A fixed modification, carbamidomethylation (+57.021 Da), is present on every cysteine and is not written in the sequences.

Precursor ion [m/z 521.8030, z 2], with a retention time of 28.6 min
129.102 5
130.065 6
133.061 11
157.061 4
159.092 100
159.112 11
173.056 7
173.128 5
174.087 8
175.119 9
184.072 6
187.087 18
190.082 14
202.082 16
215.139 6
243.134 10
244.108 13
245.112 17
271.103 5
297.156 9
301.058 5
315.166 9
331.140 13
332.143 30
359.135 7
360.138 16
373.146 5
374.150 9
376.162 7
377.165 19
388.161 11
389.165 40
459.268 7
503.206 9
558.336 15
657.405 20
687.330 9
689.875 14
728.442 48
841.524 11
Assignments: 174.087 -> a2, 175.119 -> y1, 184.072 -> b2-H2O, 202.082 -> b2, 297.156 -> b3-H2O, 315.166 -> b3, 459.268 -> y4, 558.336 -> y5, 657.405 -> y6, 728.442 -> y7, 841.524 -> y8
Likeliest peptide: NSIAVVNAVR
Estimated probability: 99%
Other possibilities: none
Mods: none; Chemical formula: C44H79N15O14; Calculated mass: 1041.5931 Da; Precursor error: -1.6 ppm; Cleavages seen: 6 of 9; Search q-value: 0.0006; From protein: Conserved protein (Rv0530, O06396); Protein positions: 323-332; Observed mass: 1041.591 Da; Order taken from the database: N1-S2, N7-V9

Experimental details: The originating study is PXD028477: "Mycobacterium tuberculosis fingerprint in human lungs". Species in the dataset: Homo sapiens and Mycobacterium tuberculosis H37Rv. Enzyme used for proteolysis: trypsin. Data acquired on Q Exactive HF-X.